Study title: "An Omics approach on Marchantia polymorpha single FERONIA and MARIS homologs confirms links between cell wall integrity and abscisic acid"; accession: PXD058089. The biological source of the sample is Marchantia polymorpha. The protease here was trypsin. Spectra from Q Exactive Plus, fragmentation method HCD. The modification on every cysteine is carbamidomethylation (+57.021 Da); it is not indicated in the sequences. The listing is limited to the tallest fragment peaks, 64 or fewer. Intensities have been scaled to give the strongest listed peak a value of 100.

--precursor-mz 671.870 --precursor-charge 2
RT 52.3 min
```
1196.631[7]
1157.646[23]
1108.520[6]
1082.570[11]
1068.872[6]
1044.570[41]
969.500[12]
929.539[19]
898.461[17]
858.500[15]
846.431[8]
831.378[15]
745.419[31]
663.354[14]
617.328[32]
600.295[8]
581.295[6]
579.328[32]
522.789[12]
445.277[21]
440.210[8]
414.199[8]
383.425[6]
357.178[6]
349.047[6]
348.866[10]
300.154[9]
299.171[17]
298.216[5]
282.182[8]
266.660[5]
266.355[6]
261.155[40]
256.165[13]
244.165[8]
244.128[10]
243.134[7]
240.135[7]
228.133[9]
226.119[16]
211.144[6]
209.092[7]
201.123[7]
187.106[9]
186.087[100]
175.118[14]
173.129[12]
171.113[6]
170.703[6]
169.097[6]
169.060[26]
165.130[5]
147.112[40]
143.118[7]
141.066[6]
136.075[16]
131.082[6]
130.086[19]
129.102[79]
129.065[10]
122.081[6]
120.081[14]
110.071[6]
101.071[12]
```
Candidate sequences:
1. GQLDALKGDALNK (confident)
Mods: none
Share of listed intensity explained: 70%
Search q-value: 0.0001
From protein: VHS domain-containing protein (AXG93_3005s1230, A0A176WLE0)
Organism: Marchantia polymorpha
Order not shown by the fragments: G1-Q2, G8-D9
Peaks accounted for:
* 101.071 = immonium Q
* 129.102 = y1-H2O
* 130.086 = y1-NH3
* 147.112 = y1
* 169.060 = b2-NH3
* 186.087 = b2
* 228.133 = int LN
* 244.128 = y2-NH3
* 261.155 = y2
* 299.171 = b3
* 300.154 = int LDA
* 357.178 = int QLD
* 414.199 = b4
* 445.277 = y4
* 522.789 = y10++
* 579.328 = y11++
* 581.295 = b6-NH3
* 600.295 = y6-NH3
* 617.328 = y6
* 663.354 = p-NH3++
* 745.419 = y7
* 858.500 = y8
* 898.461 = b9
* 929.539 = y9
* 969.500 = b10
* 1044.570 = y10
* 1082.570 = b11
* 1157.646 = y11
* 1196.631 = b12